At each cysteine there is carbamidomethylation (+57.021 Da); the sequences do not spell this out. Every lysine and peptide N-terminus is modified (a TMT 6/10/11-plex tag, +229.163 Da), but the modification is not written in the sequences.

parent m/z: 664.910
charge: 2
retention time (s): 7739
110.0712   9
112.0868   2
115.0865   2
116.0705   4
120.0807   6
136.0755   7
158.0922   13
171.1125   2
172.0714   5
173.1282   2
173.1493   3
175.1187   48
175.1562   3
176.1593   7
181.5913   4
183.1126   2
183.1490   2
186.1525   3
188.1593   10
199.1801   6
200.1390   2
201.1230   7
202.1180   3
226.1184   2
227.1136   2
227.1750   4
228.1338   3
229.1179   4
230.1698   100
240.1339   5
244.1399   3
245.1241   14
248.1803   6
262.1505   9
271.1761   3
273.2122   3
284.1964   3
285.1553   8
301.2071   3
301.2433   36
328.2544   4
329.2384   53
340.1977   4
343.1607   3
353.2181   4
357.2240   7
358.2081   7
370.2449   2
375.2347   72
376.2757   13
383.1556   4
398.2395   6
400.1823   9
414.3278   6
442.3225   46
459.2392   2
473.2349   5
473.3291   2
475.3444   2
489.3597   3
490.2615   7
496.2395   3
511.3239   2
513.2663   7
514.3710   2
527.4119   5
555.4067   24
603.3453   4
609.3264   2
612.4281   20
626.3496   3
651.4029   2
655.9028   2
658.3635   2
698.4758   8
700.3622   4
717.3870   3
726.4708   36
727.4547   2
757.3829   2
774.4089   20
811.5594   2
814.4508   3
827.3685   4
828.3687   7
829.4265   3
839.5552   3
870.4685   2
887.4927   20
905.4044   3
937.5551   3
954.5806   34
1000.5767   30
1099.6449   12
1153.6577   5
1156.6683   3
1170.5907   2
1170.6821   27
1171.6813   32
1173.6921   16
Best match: VLIGNIDLSR
Estimated confidence: confident, 99%
Modified residues: only the fixed ones; Molecular formula: C56[13C]4H106N15[15N]O17; Calculated mass: 1327.8026 Da; Intensity explained: 72%; Bond coverage: 9 of 9; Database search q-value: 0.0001; Neutral mass: 1327.805 Da; Residues the ladder does not order: none
Identified fragments:
230.1698 cleaved tag
375.2347 y(3)
329.2384 b(1)
175.1187 y(1)
442.3225 b(2)
726.4708 b(5)
301.2433 a(1)
954.5806 b(7)
1000.5767 y(9)
555.4067 b(3)
612.4281 b(4)
887.4927 y(8)
774.4089 y(7)
245.1241 y(2)-NH3
158.0922 y(1)-NH3
400.1823 int(GNID)
262.1505 y(2)
698.4758 a(5)
285.1553 int(IGN)
357.2240 y(3)-H2O
201.1230 int(LS)
490.2615 y(4)
358.2081 y(3)-NH3
398.2395 int(LIGN)
199.1801 int(LI-CO)
414.3278 a(2)
527.4119 a(3)
473.2349 y(4)-NH3
172.0714 int(GN)
603.3453 y(5)
229.1179 int(ID)
700.3622 y(6)-NH3
227.1750 int(LI)
343.1607 int(NID)
839.5552 b(6)
717.3870 y(6)
937.5551 b(7)-NH3
244.1399 y(2)-H2O
284.1964 int(LIG)
228.1338 int(NI)
112.0868 R-NH3 immonium
811.5594 a(6)
200.1390 int(NI-CO)
183.1126 int(LS-H2O)
870.4685 y(8)-NH3
757.3829 y(7)-NH3
171.1125 int(IG)
655.9028 precursor-H2O++
173.1282 int(LS-CO)

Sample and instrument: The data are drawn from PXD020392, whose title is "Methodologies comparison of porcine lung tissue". Source species: Sus scrofa domesticus. The study compares lung proteomes of control pigs and pigs that breathed hydrogen sulfide, using this as a test case for MS2, SPS-MS3 and real-time-search MS3 acquisition of TMT-labelled peptides. All conditions are pooled in one TMT 11-plex, so each run holds a mix of control and H2S samples and differs only in acquisition method. Sample details: material: lung tissue; tmt mix: control and hydrogen sulfide inhalation lung samples; fraction: fraction 4. The digestion used trypsin. Spectra were recorded on Orbitrap Fusion Lumos using HCD fragmentation.